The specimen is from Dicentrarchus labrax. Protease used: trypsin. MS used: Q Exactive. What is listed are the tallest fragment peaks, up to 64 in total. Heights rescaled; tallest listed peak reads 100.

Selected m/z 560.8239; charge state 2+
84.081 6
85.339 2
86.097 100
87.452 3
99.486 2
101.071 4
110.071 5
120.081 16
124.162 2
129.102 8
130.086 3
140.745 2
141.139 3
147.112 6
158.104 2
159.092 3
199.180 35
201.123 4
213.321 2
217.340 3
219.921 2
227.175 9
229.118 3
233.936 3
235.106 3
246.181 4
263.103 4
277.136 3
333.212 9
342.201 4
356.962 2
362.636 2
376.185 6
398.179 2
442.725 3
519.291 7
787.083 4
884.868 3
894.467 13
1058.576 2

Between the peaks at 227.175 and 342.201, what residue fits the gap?
The step is 115.026; aspartate (D) has residue mass 115.027 and matches it.

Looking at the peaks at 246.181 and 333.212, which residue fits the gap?
The spacing comes out at 87.031. That corresponds to serine (S), residue mass 87.032.

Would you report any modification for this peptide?
None.

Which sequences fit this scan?
LLDFLWSVK [0.99]

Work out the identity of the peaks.
147.11 -> y1, 246.18 -> y2, 333.21 -> y3, 519.29 -> y4, 894.47 -> y7, 227.18 -> b2, 342.20 -> b3, 129.10 -> y1-H2O, 130.09 -> y1-NH3, 199.18 -> a2, 201.12 -> internal-LD-CO, 229.12 -> internal-LD, 235.11 -> internal-DF-CO, 263.10 -> internal-DF, 376.19 -> internal-LDF, 84.08 -> immonium K-NH3, 86.10 -> immonium L/I, 120.08 -> immonium F, 159.09 -> immonium W

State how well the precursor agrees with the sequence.
The error is +0.4 ppm relative to the theoretical m/z of 560.8237.

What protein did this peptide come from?
Protein farnesyltransferase subunit beta (fntb, A0A8C4HJ16), residues 154 to 162.

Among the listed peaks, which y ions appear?
y1, y2, y3, y4 and y7.